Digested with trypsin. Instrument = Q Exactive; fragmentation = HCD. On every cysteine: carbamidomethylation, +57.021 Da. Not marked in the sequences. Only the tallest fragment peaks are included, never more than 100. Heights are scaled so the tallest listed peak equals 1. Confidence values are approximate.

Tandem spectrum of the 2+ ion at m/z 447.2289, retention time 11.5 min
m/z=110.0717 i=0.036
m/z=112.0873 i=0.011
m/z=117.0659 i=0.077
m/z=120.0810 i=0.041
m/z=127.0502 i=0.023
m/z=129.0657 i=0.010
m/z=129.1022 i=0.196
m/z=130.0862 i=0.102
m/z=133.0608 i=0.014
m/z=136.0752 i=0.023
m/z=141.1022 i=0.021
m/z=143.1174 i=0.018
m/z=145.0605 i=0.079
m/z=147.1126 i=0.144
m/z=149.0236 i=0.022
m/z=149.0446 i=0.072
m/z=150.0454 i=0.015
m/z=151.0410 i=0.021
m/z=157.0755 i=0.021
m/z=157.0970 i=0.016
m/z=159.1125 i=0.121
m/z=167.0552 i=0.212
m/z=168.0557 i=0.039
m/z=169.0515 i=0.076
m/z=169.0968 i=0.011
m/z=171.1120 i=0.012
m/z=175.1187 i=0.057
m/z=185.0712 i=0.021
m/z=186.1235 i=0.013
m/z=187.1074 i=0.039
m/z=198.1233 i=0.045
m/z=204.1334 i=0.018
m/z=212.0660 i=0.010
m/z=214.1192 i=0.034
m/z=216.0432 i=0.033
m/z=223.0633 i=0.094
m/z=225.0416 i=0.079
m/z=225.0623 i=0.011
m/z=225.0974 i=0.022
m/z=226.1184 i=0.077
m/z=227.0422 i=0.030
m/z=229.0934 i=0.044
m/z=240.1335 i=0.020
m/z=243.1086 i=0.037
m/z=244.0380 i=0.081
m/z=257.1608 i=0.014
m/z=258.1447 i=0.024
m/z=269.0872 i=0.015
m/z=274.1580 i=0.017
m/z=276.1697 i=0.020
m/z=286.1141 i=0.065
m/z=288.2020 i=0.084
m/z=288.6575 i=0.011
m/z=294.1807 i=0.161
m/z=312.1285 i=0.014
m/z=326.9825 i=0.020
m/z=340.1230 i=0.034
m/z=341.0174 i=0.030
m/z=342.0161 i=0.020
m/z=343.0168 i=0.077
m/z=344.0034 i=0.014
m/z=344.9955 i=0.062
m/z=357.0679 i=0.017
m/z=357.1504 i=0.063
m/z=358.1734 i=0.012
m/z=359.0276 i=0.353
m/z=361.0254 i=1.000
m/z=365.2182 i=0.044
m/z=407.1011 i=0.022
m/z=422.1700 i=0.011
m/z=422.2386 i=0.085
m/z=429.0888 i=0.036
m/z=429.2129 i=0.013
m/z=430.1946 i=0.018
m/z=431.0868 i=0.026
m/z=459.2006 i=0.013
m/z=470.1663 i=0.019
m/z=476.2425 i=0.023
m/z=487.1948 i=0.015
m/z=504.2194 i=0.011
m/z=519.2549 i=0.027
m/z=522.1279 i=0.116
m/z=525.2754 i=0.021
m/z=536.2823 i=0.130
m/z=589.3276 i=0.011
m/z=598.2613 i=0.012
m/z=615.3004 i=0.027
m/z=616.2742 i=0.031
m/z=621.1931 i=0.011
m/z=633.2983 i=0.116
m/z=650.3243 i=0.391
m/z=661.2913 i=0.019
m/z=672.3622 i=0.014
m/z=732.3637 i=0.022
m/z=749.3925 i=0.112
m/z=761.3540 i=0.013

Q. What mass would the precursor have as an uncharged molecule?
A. By the relation M = (m/z − 1.00728) × 2, M is 892.443 Da.

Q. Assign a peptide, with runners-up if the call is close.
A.
1. GSVNNGAFK (0.99)

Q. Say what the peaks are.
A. 147.1126 is y1, 294.1807 is y2, 365.2182 is y3, 422.2386 is y4, 536.2823 is y5, 650.3243 is y6, 749.3925 is y7, 145.0605 is b2, 358.1734 is b4, 129.1022 is y1-18, 130.0862 is y1-17, 276.1697 is y2-18, 519.2549 is y5-17, 633.2983 is y6-17, 732.3637 is y7-17, 127.0502 is b2-18, 226.1184 is b3-18, 117.0659 is a2, 243.1086 is int NGA, 286.1141 is int NNG, 357.1504 is int NNGA, 120.0810 is immonium F

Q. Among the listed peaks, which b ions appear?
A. b2 and b4.

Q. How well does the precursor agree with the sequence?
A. Compared with the calculated m/z (447.2274), the error amounts to +3.3 ppm.

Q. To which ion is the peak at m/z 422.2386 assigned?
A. Peak at m/z 422.2386, assigned y4: the last 4 residues (GAFK), charge 1+.

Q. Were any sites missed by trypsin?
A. None.